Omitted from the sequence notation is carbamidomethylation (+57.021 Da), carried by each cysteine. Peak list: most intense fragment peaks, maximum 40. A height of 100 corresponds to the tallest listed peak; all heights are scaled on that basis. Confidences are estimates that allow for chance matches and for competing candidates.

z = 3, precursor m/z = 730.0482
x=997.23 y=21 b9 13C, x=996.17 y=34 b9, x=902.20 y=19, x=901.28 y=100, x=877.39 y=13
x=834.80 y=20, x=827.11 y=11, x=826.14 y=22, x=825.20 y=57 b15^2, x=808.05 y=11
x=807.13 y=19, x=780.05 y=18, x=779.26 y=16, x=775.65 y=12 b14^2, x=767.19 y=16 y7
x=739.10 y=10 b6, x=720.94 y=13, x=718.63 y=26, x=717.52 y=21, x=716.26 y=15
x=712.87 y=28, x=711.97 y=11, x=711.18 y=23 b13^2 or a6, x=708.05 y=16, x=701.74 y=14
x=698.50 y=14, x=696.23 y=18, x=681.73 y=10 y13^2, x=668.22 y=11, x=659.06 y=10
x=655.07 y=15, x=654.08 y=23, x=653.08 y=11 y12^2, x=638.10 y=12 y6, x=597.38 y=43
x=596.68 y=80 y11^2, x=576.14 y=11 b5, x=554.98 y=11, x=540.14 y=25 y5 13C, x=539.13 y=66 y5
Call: AVEYLYSGIPEQAEVPPVAR (prob. 0.90)
Elemental formula: C100H154N24O31
Explained intensity: 42%
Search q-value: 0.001
Precursor neutral mass: 2187.123 Da
Order taken from the database: A1-L5, P10-A13, P16-R20

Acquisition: Digest: trypsin. Fragmentation = CID. MS2 resolution: low (0.5 m/z tolerance).